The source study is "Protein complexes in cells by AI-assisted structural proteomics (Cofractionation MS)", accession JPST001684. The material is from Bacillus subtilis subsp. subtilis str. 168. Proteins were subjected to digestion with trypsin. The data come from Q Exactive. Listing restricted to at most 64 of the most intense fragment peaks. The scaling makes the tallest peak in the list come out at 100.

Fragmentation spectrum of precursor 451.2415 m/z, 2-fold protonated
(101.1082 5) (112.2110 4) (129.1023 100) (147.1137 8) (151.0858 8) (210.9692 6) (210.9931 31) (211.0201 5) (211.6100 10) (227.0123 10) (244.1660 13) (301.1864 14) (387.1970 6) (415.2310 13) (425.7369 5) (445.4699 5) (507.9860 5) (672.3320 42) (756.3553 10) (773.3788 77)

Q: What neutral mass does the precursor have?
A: M = (m/z − 1.00728) × 2 = 900.468 Da.

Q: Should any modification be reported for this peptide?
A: No, none to report.

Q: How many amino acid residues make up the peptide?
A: 9 residues.

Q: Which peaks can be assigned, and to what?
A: y1+ 147.11; y2+ 244.17; y3+ 301.19; y4+ 415.23; y7+ 672.33; y8+ 773.38; y8++ 387.20; y1-H2O+ 129.10; y8-NH3+ 756.36; a1+ 101.11

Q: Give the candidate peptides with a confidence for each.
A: KTGAENGPK, confident, 99%

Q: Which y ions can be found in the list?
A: y1, y2, y3, y4, y7 and y8.

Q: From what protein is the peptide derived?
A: Putative aminopeptidase YsdC (ysdC, P94521), residues 54 to 62.

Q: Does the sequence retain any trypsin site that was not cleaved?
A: 1, namely after K1.

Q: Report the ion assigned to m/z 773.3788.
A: m/z 773.3788 is labelled y8+, which refers to the last 8 residues (TGAENGPK), charge 1+.